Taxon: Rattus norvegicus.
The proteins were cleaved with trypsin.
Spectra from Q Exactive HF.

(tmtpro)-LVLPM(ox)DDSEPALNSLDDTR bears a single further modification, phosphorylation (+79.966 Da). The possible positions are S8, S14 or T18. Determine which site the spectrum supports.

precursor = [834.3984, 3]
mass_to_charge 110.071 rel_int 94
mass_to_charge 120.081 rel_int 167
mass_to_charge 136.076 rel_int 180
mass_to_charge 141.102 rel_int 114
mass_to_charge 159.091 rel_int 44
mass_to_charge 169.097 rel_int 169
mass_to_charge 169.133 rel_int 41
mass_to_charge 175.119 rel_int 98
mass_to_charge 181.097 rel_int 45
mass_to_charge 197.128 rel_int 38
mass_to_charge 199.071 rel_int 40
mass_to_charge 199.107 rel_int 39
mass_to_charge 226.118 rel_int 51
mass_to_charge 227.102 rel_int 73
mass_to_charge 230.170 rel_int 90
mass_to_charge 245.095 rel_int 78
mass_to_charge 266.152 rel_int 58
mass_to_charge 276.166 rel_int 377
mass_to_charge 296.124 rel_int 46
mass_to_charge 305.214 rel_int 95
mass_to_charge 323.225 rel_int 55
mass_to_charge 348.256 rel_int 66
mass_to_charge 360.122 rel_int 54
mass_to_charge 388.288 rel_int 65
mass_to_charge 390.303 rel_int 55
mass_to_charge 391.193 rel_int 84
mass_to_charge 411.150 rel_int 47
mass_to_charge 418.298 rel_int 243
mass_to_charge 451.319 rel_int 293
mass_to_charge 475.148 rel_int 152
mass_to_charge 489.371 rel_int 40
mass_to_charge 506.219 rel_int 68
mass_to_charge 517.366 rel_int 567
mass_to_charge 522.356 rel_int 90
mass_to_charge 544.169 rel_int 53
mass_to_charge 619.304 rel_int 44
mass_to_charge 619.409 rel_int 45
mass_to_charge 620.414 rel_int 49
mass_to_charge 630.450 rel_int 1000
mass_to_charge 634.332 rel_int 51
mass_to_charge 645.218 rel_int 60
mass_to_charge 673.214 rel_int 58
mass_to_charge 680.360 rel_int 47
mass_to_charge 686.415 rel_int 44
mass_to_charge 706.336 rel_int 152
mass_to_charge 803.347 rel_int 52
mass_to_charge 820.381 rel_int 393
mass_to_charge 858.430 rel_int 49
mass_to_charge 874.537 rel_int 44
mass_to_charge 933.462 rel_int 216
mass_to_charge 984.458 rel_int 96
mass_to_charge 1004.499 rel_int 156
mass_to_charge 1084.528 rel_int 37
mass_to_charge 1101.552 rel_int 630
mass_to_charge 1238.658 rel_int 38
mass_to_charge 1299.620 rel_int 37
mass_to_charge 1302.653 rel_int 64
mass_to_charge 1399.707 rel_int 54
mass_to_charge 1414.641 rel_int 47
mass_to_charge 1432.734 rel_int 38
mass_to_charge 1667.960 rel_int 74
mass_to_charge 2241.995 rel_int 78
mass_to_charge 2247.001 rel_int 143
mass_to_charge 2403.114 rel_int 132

The site of modification is S8; the peptide is (tmtpro)-LVLPM(ox)DDS(ph)EPALNSLDDTR. The evidence from y7 at 820.381, y8 at 933.462 and y10 at 1101.552 fits S8 and not S14. Compatible with y2 at 276.166, y7 at 820.381 and y10 at 1101.552: S8. Not compatible: T18.

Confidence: 99%
Fragment ions:
| m/z | ion |
|---|---|
| 630.45 | b3 |
| 1101.55 | y10 |
| 517.37 | b2 |
| 820.38 | y7 |
| 276.17 | y2 |
| 418.30 | b1 |
| 933.46 | y8 |
| 169.10 | PA internal |
| 1004.50 | y9 |
| 706.34 | y6 |
| 475.15 | PM(ox)DD internal |
| 141.10 | PA-CO internal |
| 175.12 | y1 |
| 305.21 | whole tag |
| 391.19 | y3 |
| 245.10 | PM(ox) internal |
| 227.10 | EP internal |
| 506.22 | y4 |
| 1302.65 | b9-H3PO4 |
| 390.30 | a1 |
| 1399.71 | b10-H3PO4 |
| 360.12 | PM(ox)D internal |
| 803.35 | y7-NH3 |
| 1414.64 | y13-H3PO4 |
| 619.30 | y5 |
| 874.54 | b5 |
| 489.37 | a2 |
| 199.11 | EP-CO internal |
| 1299.62 | y12-H3PO4 |
| 1084.53 | y10-NH3 |